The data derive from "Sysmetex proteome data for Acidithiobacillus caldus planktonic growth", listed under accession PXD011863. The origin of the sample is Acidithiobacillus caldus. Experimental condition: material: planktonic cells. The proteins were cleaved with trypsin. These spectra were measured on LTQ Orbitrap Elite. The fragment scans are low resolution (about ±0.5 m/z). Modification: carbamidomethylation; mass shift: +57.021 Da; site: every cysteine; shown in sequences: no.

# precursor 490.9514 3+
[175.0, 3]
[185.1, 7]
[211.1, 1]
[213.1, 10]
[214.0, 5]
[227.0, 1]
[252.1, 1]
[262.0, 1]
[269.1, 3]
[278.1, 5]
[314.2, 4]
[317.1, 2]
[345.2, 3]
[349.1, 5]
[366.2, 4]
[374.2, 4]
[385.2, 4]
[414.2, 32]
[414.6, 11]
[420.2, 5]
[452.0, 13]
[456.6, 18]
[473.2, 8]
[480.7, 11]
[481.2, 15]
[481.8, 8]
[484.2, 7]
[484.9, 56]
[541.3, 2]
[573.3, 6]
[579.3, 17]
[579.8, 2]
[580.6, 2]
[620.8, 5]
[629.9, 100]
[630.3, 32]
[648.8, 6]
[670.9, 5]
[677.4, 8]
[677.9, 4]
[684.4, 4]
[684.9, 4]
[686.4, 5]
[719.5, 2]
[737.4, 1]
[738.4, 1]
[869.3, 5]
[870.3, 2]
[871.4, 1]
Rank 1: VLTLSRLDQAQAR 99%
Formula: C62H111N21O20
Matched intensity: 47%
Bond coverage: 6 of 12
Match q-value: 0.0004
Observed mass: 1469.832 Da
Order not fixed by the main ion series: L4-D8, Q9-A10, Q11-A12
Annotated peaks: 175.0 is y1+ | 185.1 is a2+ | 213.1 is b2+ | 314.2 is b3+ | 374.2 is y3+ | 484.9 is precursor-H2O+++ | 573.3 is y5+ | 579.3 is y10++ | 629.9 is y11++ | 648.8 is b12++ | 686.4 is y12++